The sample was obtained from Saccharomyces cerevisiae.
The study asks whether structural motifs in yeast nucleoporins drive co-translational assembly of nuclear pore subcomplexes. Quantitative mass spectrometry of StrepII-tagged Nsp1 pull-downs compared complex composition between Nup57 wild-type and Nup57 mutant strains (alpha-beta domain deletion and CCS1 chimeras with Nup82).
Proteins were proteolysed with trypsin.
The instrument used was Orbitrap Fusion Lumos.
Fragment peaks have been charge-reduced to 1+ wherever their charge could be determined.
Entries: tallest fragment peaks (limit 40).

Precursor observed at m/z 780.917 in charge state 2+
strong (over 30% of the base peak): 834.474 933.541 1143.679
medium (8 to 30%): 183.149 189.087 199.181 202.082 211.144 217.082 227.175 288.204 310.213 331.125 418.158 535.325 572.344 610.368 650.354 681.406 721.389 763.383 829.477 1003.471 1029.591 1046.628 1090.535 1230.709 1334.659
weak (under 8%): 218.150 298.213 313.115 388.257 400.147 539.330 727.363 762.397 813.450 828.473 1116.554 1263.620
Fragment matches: 218.150: y2, 388.257: y4, 535.325: y5, 650.354: y6, 721.389: y7, 834.474: y8, 933.541: y9, 1046.628: y10, 1143.679: y11, 572.344: y11^2, 1230.709: y12, 217.082: b2, 331.125: b3, 418.158: b4, 727.363: b7, 1029.591: y10-NH3, 313.115: b3-H2O, 400.147: b4-H2O, 189.087: a2, 183.149: PL-CO internal, 202.082: NS internal, 211.144: PL internal, 310.213: PLV internal
Hits:
* SENSPLVIADFGIAK - secure, 99%
PTMs: none | Calculated monoisotopic mass: 1559.8195 Da | Bonds covered: 11 of 14 | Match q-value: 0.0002 | Residues whose order the peaks leave open: S1-E2, G12-I13, A14-K15